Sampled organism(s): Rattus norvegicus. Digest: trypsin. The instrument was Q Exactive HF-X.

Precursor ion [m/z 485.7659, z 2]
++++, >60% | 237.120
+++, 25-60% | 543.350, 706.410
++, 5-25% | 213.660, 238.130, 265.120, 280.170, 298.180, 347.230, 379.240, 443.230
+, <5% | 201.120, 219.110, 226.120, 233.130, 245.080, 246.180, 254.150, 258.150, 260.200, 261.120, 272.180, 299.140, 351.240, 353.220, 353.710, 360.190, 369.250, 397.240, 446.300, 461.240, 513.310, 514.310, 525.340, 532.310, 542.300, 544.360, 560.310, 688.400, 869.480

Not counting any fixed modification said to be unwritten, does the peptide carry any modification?
None to report.

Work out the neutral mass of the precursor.
Subtract 1.00728 from the m/z and multiply the result by 2: 969.517 Da.

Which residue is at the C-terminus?
Residue: lysine (K).

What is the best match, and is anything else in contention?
{"TYYPVTVK": 0.99}

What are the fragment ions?
237.120	a2
543.350	y5
706.410	y6
347.230	y3
265.120	b2
461.240	int. YPVT
446.300	y4
688.400	y6-H2O
272.180	y5++
246.180	y2
360.190	int. YPV
869.480	y7
353.710	y6++
525.340	y5-H2O

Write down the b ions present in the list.
b2.

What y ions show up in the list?
y2, y3, y4, y5, y6 and y7.